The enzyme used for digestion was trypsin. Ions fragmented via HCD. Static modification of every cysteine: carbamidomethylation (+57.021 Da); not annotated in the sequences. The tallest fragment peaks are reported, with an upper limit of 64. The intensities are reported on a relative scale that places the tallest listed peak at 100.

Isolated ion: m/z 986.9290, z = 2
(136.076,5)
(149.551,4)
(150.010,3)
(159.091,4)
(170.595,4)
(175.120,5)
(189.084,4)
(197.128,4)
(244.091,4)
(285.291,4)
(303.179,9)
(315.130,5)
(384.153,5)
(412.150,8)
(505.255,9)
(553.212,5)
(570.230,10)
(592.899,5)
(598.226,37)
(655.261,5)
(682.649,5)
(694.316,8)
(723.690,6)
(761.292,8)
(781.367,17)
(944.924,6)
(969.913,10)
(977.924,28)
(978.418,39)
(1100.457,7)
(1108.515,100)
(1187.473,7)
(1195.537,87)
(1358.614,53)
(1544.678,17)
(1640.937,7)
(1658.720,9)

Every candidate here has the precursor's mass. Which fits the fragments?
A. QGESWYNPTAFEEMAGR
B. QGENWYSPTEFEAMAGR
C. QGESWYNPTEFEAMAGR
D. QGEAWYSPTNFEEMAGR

B.

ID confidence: secure
Peak identities:
mz,ion
136.08,imm. Y
159.09,imm. W
175.12,y1
244.09,int(EN)
303.18,y3
315.13,b3
412.15,b4-17
505.26,y5
598.23,b5-17
761.29,b6-17
781.37,y7
977.92,precursor-18^2+
978.42,precursor-17^2+
1108.52,y10
1195.54,y11
1358.61,y12
1544.68,y13
1658.72,y14